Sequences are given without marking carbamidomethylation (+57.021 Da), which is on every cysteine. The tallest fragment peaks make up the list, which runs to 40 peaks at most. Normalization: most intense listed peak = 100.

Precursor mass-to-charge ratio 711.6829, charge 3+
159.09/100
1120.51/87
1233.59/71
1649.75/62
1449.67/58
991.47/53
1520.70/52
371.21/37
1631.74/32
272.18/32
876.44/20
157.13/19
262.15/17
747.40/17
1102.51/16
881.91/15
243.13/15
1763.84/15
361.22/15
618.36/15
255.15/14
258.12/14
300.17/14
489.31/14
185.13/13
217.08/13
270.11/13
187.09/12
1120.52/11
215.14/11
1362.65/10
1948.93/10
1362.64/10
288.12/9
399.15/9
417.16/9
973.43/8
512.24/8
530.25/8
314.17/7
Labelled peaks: 262.15 y2 | 361.22 y3 | 489.31 y4 | 618.36 y5 | 747.40 y6 | 876.44 y7 | 991.47 y8 | 1120.51 y9 | 1233.59 y10 | 1362.64 y11 | 1449.67 y12 | 1520.70 y13 | 1649.75 y14 | 881.91 y15(2+) | 1948.93 y16 | 185.13 b2 | 371.21 b3 | 1102.51 y9-H2O | 1631.74 y14-H2O | 157.13 a2 | 215.14 internal LE-CO | 217.08 internal SE | 243.13 internal LE | 258.12 internal AW | 270.11 internal EAS-H2O | 272.18 internal WL-CO | 288.12 internal EAS | 300.17 internal WL | 314.17 internal LEA | 417.16 internal EASE | 159.09 imm(W)
Proposed sequence: LAWLEASEIEDEEEKVSR
Confidence in the match: high, 99%
Other contenders: none close
Molecular formula: C92H145N23O35
Monoisotopic mass: 2132.0273 Da
Mass error: -0.2 ppm
Matched intensity: 90%
Cleavages seen: 15 of 17
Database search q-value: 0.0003
Order not fixed by the main ion series: L1-A2, S17-R18

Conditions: The protein sample was treated with trypsin for digestion. MS used: Orbitrap Fusion Lumos.